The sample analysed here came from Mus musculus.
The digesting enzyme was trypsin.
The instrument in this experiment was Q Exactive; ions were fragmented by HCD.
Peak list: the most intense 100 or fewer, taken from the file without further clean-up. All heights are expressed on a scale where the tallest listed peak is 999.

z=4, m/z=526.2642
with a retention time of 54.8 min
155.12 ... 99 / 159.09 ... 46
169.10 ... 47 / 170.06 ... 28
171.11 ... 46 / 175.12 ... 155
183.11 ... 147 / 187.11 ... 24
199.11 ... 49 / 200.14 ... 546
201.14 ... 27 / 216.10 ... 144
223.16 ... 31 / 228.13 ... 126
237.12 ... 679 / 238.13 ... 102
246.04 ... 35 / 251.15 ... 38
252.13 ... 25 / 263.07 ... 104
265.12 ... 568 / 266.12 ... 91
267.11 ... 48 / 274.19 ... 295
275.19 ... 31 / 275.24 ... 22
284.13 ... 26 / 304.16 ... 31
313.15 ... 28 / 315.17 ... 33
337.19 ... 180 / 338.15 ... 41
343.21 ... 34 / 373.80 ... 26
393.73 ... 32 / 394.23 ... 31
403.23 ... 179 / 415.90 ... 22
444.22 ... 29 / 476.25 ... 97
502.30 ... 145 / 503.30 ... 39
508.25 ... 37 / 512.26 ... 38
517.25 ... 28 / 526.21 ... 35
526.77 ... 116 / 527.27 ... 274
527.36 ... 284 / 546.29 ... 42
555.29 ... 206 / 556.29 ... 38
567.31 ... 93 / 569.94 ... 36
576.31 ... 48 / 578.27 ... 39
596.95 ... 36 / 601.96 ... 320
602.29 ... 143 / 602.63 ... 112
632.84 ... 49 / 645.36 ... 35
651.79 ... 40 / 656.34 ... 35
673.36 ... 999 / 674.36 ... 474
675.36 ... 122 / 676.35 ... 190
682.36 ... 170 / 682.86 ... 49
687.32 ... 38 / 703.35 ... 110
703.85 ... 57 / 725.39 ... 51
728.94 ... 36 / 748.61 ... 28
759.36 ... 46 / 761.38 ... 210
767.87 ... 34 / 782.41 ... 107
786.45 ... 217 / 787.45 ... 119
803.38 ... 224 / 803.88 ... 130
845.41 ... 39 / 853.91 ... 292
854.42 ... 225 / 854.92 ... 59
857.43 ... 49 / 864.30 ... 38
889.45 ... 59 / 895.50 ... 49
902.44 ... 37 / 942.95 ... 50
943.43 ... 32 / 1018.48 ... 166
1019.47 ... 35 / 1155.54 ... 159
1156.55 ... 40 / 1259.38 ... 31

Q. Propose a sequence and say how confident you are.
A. NIAPTAEHLHEQSGDVEVR (near certain, 99%)

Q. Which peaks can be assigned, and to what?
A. 200.14 a2, 601.96 y16 3+, 274.19 y2, 853.91 y15 2+, 803.38 y14 2+, 761.38 y7, 403.23 y3, 1018.48 y9, 1155.54 y10, 175.12 y1, 502.30 y4, 602.29 y16 3+ iso1, 803.88 y14 2+ iso1, 228.13 b2, 602.63 y16 3+ iso2, 703.35 y12 2+, 889.45 y8, 703.85 y12 2+ iso1, 759.36 y13-NH3 2+, 338.15 int(AEH), 1156.55 y10 iso1, 503.30 y4 iso1, 578.27 y10 2+, 902.44 y16 2+, 656.34 y6-H2O, 767.87 y13 2+, 275.19 y2 iso1, 517.25 int(EHLH), 201.14 a2 iso1

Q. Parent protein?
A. ATPase family AAA domain-containing protein 2 (Atad2, G3X963), residues 135 to 153.